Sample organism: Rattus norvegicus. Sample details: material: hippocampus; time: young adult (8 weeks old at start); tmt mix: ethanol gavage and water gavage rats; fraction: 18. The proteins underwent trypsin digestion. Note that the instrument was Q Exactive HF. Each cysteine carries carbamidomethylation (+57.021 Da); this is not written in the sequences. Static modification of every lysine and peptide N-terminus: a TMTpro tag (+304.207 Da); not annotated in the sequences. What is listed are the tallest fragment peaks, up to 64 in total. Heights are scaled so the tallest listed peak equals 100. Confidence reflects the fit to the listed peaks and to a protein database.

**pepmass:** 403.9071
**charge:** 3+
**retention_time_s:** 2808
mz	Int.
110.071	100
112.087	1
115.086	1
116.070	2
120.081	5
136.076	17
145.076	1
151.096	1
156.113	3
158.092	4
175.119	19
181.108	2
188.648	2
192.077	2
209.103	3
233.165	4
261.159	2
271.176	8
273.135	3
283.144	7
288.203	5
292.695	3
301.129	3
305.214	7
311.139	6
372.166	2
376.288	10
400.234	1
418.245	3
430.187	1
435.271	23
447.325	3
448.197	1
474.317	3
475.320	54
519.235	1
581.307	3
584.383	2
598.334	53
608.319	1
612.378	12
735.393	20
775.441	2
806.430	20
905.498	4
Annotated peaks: 175.119 -> y1 +R; 288.203 -> y2 +L; 435.271 -> y3 +F; 598.334 -> y4 +Y; 735.393 -> y5 +H; 806.430 -> y6 +A; 475.320 -> b2 +VA; 612.378 -> b3 +H; 775.441 -> b4 +Y; 158.092 -> y1-NH3; 271.176 -> y2-NH3; 418.245 -> y3-NH3; 581.307 -> y4-NH3; 376.288 -> a1; 447.325 -> a2; 584.383 -> a3; 181.108 -> internal AH-CO; 209.103 -> internal AH; 233.165 -> internal FL-CO; 261.159 -> internal FL; 273.135 -> internal HY-CO; 283.144 -> internal YF-CO; 301.129 -> internal HY; 311.139 -> internal YF; 372.166 -> internal AHY; 448.197 -> internal HYF; 519.235 -> internal AHYF; 110.071 -> immonium H; 112.087 -> immonium R-NH3; 120.081 -> immonium F; 136.076 -> immonium Y; 305.214 -> whole tag
Peptide matches:
- VAHYFLR: confident
Modifications: only the fixed ones
Molecular formula: C52[13C]7H89N13[15N]2O12
Calculated monoisotopic mass: 1208.6991 Da
Bonds covered: 6 of 6
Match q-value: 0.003
From protein: Sirtuin 3 (Sirt3, A0A8I5XWT5)
Organism: Rattus norvegicus
Precursor neutral mass: 1208.699 Da
Residues whose order the peaks leave open: none